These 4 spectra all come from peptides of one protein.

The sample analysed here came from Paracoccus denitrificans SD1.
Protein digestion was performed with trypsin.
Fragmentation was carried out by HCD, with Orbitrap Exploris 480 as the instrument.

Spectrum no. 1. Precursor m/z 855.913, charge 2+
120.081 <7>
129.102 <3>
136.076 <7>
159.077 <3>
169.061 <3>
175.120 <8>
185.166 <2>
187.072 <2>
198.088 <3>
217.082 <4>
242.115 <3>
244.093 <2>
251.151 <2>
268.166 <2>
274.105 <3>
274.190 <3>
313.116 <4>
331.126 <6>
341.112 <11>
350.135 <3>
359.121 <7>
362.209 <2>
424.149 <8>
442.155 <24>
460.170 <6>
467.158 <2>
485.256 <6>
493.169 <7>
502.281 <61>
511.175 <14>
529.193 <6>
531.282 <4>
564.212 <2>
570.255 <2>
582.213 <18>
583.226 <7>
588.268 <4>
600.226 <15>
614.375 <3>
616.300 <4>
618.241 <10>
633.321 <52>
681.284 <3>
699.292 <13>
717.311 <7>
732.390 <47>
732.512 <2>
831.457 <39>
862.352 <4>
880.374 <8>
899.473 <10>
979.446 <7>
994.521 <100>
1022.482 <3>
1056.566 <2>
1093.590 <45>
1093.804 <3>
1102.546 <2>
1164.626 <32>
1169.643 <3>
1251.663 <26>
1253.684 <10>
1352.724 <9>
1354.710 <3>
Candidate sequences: {"EGGDTSAVYVVMPMRV": 0.99}
Peak annotations: 136.076 imm Y; 159.077 a2; 169.061 b2-H2O; 187.072 b2; 217.082 internal-DT; 244.093 b3; 274.105 internal-GDT; 274.190 y2; 331.126 a4; 341.112 b4-H2O; 359.121 b4; 362.209 internal-VYV; 442.155 b5-H2O; 460.170 b5; 485.256 y4-NH3; 502.281 y4; 529.193 b6-H2O; 600.226 b7-H2O; 616.300 y5-NH3; 618.241 b7; 633.321 y5; 699.292 b8-H2O; 717.311 b8; 732.390 y6; 831.457 y7; 862.352 b9-H2O; 880.374 b9; 979.446 b10; 994.521 y8; 1093.590 y9; 1164.626 y10; 1251.663 y11; 1352.724 y12

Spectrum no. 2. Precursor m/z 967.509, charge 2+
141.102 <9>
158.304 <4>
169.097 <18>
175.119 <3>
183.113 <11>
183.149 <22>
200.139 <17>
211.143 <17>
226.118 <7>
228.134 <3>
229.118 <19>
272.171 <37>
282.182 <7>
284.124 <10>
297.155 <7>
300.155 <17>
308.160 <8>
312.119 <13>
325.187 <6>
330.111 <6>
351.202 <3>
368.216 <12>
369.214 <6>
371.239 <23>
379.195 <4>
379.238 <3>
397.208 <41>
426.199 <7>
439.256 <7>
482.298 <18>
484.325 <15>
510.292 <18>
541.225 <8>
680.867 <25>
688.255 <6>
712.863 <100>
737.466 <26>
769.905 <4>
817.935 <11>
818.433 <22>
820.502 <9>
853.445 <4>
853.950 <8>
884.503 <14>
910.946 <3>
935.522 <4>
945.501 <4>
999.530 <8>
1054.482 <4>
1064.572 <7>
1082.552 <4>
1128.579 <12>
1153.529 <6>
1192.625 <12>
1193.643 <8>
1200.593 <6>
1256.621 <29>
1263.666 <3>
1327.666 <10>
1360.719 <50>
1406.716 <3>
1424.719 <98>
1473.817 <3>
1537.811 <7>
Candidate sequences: {"IDAPLPAGAEDM[Oxidation]PGVIVPR": 0.99}
Peak annotations: 141.102 internal-AP-CO; 169.097 internal-AP; 175.119 y1; 183.149 internal-PL-CO; 211.143 internal-PL; 226.118 internal-PAG; 229.118 b2; 272.171 y2; 282.182 internal-APL; 284.124 internal-DAP; 297.155 internal-PAGA; 300.155 b3; 369.214 a4; 371.239 y3; 379.195 b4-H2O; 397.208 b4; 426.199 internal-PAGAE; 482.298 a5; 484.325 y4; 510.292 b5; 541.225 internal-PAGAED; 680.867 y14-CH4SO(2+); 712.863 y14(2+); 737.466 y7; 817.935 y16(2+); 818.433 y16(2+) iso1; 820.502 y8-CH4SO; 853.445 y17(2+); 853.950 y17(2+) iso1; 884.503 y8; 999.530 y9; 1064.572 y10-CH4SO; 1128.579 y10; 1192.625 y12-CH4SO; 1256.621 y12; 1263.666 y13-CH4SO; 1327.666 y13; 1360.719 y14-CH4SO; 1406.716 y14-H2O; 1424.719 y14; 1537.811 y15

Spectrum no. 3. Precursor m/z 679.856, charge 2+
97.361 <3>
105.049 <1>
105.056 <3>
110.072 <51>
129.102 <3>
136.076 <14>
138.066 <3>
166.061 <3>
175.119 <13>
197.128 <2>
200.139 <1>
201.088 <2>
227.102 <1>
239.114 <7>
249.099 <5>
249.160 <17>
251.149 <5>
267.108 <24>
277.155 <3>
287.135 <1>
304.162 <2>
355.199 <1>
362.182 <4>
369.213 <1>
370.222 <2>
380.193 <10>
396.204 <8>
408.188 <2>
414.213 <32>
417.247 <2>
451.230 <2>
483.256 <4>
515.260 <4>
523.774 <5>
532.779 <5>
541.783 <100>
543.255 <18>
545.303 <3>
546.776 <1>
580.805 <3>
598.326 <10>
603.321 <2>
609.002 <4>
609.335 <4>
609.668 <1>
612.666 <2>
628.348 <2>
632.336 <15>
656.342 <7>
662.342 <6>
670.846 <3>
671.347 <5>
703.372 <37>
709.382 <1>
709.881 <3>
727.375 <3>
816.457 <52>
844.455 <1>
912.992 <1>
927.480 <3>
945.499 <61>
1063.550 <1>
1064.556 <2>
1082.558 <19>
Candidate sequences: {"YLHEIASQIER": 0.99}
Peak annotations: 110.072 imm H; 136.076 imm Y; 175.119 y1; 239.114 internal-HE-CO; 249.099 internal-HE-H2O; 249.160 a2; 251.149 internal-LH; 267.108 internal-HE; 277.155 b2; 287.135 y2-NH3; 304.162 y2; 362.182 internal-LHE-H2O; 380.193 internal-LHE; 396.204 b3-H2O; 414.213 b3; 417.247 y3; 451.230 internal-HEIA; 515.260 a4; 532.779 y9-H2O(2+); 541.783 y9(2+); 543.255 b4; 545.303 y4; 598.326 y10(2+); 628.348 a5; 632.336 y5; 656.342 b5; 670.846 prec-H2O(2+); 671.347 prec-NH3(2+); 703.372 y6; 727.375 b6; 816.457 y7; 927.480 y8-H2O; 945.499 y8; 1064.556 y9-H2O; 1082.558 y9

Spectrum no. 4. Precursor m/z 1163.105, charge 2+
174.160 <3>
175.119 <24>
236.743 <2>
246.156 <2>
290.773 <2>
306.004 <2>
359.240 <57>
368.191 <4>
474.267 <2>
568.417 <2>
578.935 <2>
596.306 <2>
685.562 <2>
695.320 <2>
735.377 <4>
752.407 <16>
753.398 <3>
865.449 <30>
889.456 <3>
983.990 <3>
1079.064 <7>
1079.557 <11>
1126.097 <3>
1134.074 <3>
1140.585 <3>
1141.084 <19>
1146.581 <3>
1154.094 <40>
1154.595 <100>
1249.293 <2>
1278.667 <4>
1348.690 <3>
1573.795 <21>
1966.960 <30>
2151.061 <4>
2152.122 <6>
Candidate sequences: {"APAQVERPGATTVSAGMLNDIAR": 0.99}
Peak annotations: 175.119 y1; 246.156 y2; 359.240 y3; 368.191 b4; 474.267 y4; 596.306 b6; 735.377 b7-NH3; 752.407 b7; 865.449 y17(2+); 889.456 y8; 983.990 b20(2+); 1079.064 y21(2+); 1079.557 y21(2+) iso1; 1146.581 y11; 1154.094 prec-H2O(2+); 1154.595 prec-NH3(2+); 1278.667 b13; 1348.690 y13; 1573.795 y16; 1966.960 b20; 2151.061 b22

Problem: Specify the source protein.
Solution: Beta sliding clamp (Pden_2834, A1B5X4).

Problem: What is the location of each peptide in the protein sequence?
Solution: APAQVERPGATTVSAGMLNDIAR (57-79), IDAPLPAGAEDMPGVIVPR (185-203), YLHEIASQIER (329-339), EGGDTSAVYVVMPMRV (357-372).

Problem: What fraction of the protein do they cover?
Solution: The peptides cover 69 of the 372 residues, i.e. 19%.